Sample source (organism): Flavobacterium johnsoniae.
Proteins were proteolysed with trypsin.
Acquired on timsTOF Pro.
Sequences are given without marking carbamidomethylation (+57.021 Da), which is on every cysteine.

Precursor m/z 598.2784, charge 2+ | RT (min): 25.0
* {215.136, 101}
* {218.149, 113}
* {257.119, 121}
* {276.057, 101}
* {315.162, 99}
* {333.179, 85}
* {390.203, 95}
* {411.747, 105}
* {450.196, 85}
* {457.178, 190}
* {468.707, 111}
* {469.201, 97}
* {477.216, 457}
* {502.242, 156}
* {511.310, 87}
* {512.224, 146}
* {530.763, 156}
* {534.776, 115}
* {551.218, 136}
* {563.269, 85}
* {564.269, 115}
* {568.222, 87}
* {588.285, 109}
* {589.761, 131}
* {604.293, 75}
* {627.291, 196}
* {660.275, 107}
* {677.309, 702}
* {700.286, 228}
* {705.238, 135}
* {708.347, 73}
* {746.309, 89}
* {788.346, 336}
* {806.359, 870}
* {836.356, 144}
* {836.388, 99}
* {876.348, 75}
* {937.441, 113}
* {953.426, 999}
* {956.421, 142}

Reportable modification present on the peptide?
Negative.

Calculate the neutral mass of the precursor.
It is 1194.542 Da, since (m/z − 1.00728) × 2 gives that value.

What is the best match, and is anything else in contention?
EIFENETDAK
Probability correct: 99%

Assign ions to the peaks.
218.15 [y2], 333.18 [y3], 390.20 [b3], 468.71 [y8-NH3++], 477.22 [y8++], 563.27 [y5], 589.76 [precursor-NH3++], 677.31 [y6], 788.35 [y7-H2O], 806.36 [y7], 953.43 [y8]